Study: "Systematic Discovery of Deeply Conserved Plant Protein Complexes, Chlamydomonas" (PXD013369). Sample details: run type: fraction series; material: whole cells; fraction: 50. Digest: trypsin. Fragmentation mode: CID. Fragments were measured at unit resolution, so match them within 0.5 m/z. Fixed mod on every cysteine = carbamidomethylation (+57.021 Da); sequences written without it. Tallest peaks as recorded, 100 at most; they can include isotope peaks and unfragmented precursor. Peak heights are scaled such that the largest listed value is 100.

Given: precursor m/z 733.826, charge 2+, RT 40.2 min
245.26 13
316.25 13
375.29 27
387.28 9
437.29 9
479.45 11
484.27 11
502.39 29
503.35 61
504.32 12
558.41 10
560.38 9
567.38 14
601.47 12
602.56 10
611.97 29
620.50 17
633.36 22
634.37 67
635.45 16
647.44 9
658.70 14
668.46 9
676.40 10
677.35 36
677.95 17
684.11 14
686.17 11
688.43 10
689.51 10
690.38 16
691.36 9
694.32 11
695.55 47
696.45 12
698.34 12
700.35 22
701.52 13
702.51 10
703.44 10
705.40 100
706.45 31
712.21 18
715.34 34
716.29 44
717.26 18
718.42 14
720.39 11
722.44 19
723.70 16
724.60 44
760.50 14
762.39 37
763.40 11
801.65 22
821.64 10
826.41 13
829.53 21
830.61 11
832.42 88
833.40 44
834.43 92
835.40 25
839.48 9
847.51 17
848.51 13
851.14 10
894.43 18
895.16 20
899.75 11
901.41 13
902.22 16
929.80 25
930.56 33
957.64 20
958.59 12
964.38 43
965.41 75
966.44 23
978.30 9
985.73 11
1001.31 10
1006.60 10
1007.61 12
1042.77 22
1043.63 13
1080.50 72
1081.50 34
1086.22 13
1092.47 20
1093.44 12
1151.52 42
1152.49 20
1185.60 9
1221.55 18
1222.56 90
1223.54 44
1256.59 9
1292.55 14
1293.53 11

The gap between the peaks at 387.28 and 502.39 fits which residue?
The gap amounts to 115.11; the matching residue is aspartate (D) at residue mass 115.03.

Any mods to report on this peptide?
No modification to report.

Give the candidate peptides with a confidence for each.
LMAADMEAMQEAR [almost certain]

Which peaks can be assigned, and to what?
245.26 = b2; 316.25 = b3; 375.29 = y3; 387.28 = b4; 484.27 = b5-H2O; 502.39 = b5; 503.35 = y4; 504.32 = y4 isotope; 611.97 = y11++; 633.36 = b6; 634.37 = y5; 635.45 = y5 isotope; 677.35 = y12++; 705.40 = y6; 706.45 = y6 isotope; 724.60 = prec-H2O++; 762.39 = b7; 763.40 = b7 isotope; 834.43 = y7; 835.40 = y7 isotope; 964.38 = b9; 965.41 = y8; 966.44 = y8 isotope; 1080.50 = y9; 1081.50 = y9 isotope; 1092.47 = b10; 1093.44 = b10 isotope; 1151.52 = y10; 1152.49 = y10 isotope; 1221.55 = b11; 1222.56 = y11; 1223.54 = y11 isotope; 1292.55 = b12; 1293.53 = b12 isotope

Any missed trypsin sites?
Count: 0.